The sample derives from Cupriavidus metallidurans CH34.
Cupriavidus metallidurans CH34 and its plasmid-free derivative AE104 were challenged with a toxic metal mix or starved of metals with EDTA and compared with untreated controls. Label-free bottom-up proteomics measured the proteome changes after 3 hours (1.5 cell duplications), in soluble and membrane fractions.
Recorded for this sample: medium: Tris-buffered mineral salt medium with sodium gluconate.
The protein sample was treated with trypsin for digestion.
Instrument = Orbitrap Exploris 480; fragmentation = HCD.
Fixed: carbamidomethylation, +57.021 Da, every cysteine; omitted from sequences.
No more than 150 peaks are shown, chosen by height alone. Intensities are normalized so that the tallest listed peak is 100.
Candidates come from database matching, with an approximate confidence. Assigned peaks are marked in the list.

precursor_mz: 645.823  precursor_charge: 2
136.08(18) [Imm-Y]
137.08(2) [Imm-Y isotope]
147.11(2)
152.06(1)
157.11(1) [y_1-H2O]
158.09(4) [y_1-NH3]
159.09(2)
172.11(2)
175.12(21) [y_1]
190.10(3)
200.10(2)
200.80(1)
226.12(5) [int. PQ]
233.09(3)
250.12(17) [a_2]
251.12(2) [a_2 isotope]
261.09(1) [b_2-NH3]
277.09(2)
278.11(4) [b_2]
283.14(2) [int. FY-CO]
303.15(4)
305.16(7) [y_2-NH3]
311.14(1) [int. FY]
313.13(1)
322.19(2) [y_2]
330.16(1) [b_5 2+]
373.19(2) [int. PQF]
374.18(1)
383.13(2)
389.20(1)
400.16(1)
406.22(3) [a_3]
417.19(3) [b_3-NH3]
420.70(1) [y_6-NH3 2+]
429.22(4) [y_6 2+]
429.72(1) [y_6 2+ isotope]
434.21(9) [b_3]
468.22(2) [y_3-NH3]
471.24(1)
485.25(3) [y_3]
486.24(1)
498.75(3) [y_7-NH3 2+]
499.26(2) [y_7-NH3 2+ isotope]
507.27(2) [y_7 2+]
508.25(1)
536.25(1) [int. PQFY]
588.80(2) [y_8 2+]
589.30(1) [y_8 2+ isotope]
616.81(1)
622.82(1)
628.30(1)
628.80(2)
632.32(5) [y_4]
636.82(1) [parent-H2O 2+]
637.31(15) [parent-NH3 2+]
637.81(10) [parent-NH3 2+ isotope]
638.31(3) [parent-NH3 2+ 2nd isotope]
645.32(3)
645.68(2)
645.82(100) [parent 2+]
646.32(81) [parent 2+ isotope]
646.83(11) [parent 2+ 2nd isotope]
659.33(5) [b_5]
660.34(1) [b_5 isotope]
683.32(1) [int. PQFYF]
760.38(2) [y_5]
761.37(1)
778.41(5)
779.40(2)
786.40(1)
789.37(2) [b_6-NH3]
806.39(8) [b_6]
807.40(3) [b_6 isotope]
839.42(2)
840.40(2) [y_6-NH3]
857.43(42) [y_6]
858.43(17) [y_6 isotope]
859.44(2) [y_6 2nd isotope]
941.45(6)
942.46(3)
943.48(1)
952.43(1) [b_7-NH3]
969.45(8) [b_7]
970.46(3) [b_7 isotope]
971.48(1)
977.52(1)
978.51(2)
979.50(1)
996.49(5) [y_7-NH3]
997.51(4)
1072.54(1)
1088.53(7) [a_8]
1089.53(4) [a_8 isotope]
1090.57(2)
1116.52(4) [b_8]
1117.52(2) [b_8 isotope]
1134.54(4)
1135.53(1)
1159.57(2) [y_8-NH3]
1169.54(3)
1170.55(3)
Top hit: NYRPQFYFR
Probability: 99%
Next best: n/a
Mods: none
Molecular formula: C62H83N17O14
Calculated mass: 1289.6305 Da
Matched intensity: 85%
Bonds covered: 8 of 8
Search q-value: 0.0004
Protein: Elongation factor Tu (tuf1, Q1LI13)
Precursor neutral mass: 1289.631 Da
Order not shown by the fragments: none